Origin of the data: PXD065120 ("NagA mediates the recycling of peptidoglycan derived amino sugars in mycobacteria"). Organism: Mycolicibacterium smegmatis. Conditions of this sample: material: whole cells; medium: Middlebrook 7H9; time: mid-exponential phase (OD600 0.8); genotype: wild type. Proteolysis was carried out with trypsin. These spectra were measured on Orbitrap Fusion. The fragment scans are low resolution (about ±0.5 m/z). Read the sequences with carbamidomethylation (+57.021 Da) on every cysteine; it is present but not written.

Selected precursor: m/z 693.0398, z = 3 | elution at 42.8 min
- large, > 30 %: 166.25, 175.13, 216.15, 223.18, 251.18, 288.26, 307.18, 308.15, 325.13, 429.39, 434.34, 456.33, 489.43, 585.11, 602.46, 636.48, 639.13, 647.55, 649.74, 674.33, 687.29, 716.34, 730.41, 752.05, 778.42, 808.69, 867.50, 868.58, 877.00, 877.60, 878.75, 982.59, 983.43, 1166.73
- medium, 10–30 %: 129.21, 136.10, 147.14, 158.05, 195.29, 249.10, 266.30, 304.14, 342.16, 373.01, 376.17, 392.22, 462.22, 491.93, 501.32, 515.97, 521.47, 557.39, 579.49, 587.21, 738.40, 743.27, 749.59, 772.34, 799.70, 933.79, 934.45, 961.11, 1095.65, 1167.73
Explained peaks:
ion	m/z
y1 +R	175.13
y4 +SGG	376.17
y5 +L	489.43
y6 +L	602.46
y7 +Q	730.41
y8 +H	867.50
y11 +AID	1166.73
y13++ +HQ	716.34
y14++ +A	752.05
y15++ +L	808.69
y16++ +H	877.00
y16+++	585.11
y17++ +I	933.79
b3 +NPI	325.13
b4 +H	462.22
b5++ +L	288.26
b7++ +AH	392.22
b8++ +Q	456.33
b12++	674.33
b13++ +Q	738.40
y15-H2O++	799.70
b5-H2O	557.39
y8++ or a4	434.34
y9++ or b9++	491.93
y9 or b9	982.59
y10 or b10	1095.65
parent-H2O+++	687.29
y8 isotope	868.58
What it could be:
1) NPIHLAHQAIDHQLLSGGR - 99%
Elemental formula: C90H145N31O26
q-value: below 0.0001
Precursor neutral mass: 2076.098 Da